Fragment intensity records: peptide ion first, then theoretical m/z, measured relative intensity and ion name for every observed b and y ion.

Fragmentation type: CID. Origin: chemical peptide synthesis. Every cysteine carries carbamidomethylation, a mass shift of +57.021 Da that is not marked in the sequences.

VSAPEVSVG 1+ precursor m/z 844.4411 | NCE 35
355.1976 ... 2.8 (b4); 361.2082 ... 2.8 (y4);
484.2402 ... 27.8 (b5); 583.3086 ... 56.9 (b6);
587.3035 ... 100.0 (y6); 658.3406 ... 37.5 (y7);
670.3406 ... 27.8 (b7); 769.4091 ... 98.6 (b8)

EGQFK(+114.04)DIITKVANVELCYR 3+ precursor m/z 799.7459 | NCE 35
315.1299 ... 3.0 (b3); 338.1823 ... 6.0 (y2);
410.1852 ... 2.0 (b6^2); 420.2076 ... 1.0 (y6^2);
462.1983 ... 2.0 (b4); 477.2291 ... 2.0 (y7^2);
498.2129 ... 23.0 (y3); 512.7477 ... 5.0 (y8^2);
523.2693 ... 2.0 (b8^2); 562.2819 ... 2.0 (y9^2);
611.2970 ... 40.0 (y4); 626.3293 ... 21.0 (y10^2);
637.8406 ... 4.0 (b10^2); 676.8532 ... 37.0 (y11^2);
687.3748 ... 24.0 (b11^2); 704.3362 ... 7.0 (b5);
722.8934 ... 20.0 (b12^2); 733.3952 ... 23.0 (y12^2);
740.3396 ... 100.0 (y5); 779.9149 ... 9.0 (b13^2);
789.9373 ... 19.0 (y13^2); 819.3632 ... 3.0 (b6);
829.4490 ... 21.0 (b14^2); 839.4080 ... 36.0 (y6);
847.4507 ... 29.0 (y14^2); 893.9703 ... 5.0 (b15^2);
932.4472 ... 5.0 (b7); 950.5124 ... 5.0 (b16^2);
953.4509 ... 67.0 (y7); 968.5197 ... 28.0 (y15^2);
1024.4880 ... 54.0 (y8); 1030.5277 ... 3.0 (b17^2);
1042.0538 ... 28.0 (y16^2); 1045.5312 ... 8.0 (b8);
1112.0593 ... 3.0 (b18^2); 1123.5564 ... 16.0 (y9);
1146.5790 ... 5.0 (b9); 1251.6514 ... 2.0 (y10);
1274.6740 ... 1.0 (b10); 1352.6991 ... 2.0 (y11)

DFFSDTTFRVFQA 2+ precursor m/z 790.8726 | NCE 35
263.1026 ... 1.0 (b2); 365.1819 ... 9.0 (y3);
410.1711 ... 2.0 (b3); 464.2504 ... 5.0 (y4);
497.2031 ... 3.0 (b4); 559.2511 ... 2.0 (b9^2);
586.2908 ... 1.0 (y10^2); 608.7853 ... 6.0 (b10^2);
612.2300 ... 3.0 (b5); 620.3515 ... 16.0 (y5);
659.8250 ... 15.0 (y11^2); 682.3195 ... 10.0 (b11^2);
713.2777 ... 5.0 (b6); 733.3591 ... 11.0 (y12^2);
746.3488 ... 100.0 (b12^2); 767.4199 ... 15.0 (y6);
814.3254 ... 4.0 (b7); 868.4676 ... 6.0 (y7);
961.3938 ... 6.0 (b8); 969.5153 ... 6.0 (y8);
1084.5422 ... 5.0 (y9); 1117.4949 ... 20.0 (b9);
1171.5742 ... 7.0 (y10); 1216.5634 ... 33.0 (b10);
1318.6426 ... 1.0 (y11); 1363.6317 ... 33.0 (b11)

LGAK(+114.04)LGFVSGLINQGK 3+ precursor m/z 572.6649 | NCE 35
171.1128 ... 1.0 (b2); 204.1343 ... 5.0 (y2);
242.1499 ... 3.0 (b3); 280.1635 ... 2.0 (y5^2);
332.1928 ... 6.0 (y3); 336.7056 ... 5.0 (y6^2);
365.2163 ... 7.0 (y7^2); 401.2345 ... 7.0 (b7^2);
408.7323 ... 41.0 (y8^2); 446.2358 ... 65.0 (y4);
450.7687 ... 46.0 (b8^2); 458.2665 ... 18.0 (y9^2);
484.2878 ... 9.0 (b4); 494.2847 ... 53.0 (b9^2);
522.7955 ... 21.0 (b10^2); 531.8007 ... 5.0 (y10^2);
559.3198 ... 100.0 (y5); 560.3115 ... 39.0 (y11^2);
579.3375 ... 9.0 (b11^2); 597.3719 ... 17.0 (b5);
616.8535 ... 4.0 (y12^2); 635.8795 ... 24.0 (b12^2);
654.3933 ... 8.0 (b6); 672.4039 ... 24.0 (y6);
692.9010 ... 11.0 (b13^2); 729.4254 ... 61.0 (y7);
737.9225 ... 2.0 (y13^2); 756.9303 ... 21.0 (b14^2);
773.4410 ... 6.0 (y14^2); 785.4410 ... 5.0 (b15^2);
801.4617 ... 33.0 (b7); 816.4574 ... 65.0 (y8);
900.5302 ... 25.0 (b8); 915.5258 ... 3.0 (y9);
987.5622 ... 4.0 (b9); 1044.5836 ... 6.0 (b10);
1157.6677 ... 2.0 (b11)

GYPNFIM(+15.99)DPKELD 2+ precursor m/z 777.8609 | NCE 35
358.6767 ... 1.0 (y6^2); 562.2706 ... 2.0 (y9^2);
579.2562 ... 3.0 (b5); 590.2788 ... 1.0 (b10^2);
601.3192 ... 19.0 (y5); 619.2921 ... 4.0 (y10^2);
654.8001 ... 3.0 (b11^2); 667.8185 ... 100.0 (y11^2);
692.3402 ... 5.0 (b6); 711.3421 ... 14.0 (b12^2);
716.3461 ... 4.0 (y6); 749.3502 ... 6.0 (y12^2);
839.3756 ... 3.0 (b7); 863.3815 ... 7.0 (y7);
954.4026 ... 8.0 (b8); 976.4656 ... 6.0 (y8);
1123.5339 ... 3.0 (y9); 1308.5929 ... 1.0 (b11);
1334.6296 ... 3.0 (y11)

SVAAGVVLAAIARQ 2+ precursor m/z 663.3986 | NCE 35
303.1775 ... 5.0 (y2); 374.2146 ... 4.0 (y3);
485.2718 ... 3.0 (b6); 487.2987 ... 5.0 (y4);
558.3358 ... 5.0 (y5); 584.3402 ... 3.0 (b7);
590.3641 ... 100.0 (b13^2); 619.8826 ... 2.0 (y13^2);
629.3729 ... 5.0 (y6); 697.4243 ... 3.0 (b8);
742.4570 ... 3.0 (y7); 768.4614 ... 6.0 (b9);
839.4985 ... 7.0 (b10); 841.5254 ... 3.0 (y8);
952.5826 ... 6.0 (b11); 1023.6197 ... 9.0 (b12);
1179.7208 ... 9.0 (b13)

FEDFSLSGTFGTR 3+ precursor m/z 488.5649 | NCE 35
175.1190 ... 11.8 (y1); 240.6319 ... 11.8 (y4^2);
276.1666 ... 5.9 (y2); 277.1183 ... 70.6 (b2);
333.1881 ... 52.9 (y3); 363.1825 ... 11.8 (y7^2);
392.1452 ... 17.7 (b3); 463.2405 ... 11.8 (y9^2);
480.2565 ... 100.0 (y4); 539.2136 ... 11.8 (b4);
581.3042 ... 11.8 (y5); 594.2882 ... 11.8 (y11^2);
626.2457 ... 17.7 (b5); 638.3256 ... 17.7 (y6);
725.3577 ... 11.8 (y7); 739.3297 ... 29.4 (b6);
883.3832 ... 5.9 (b8)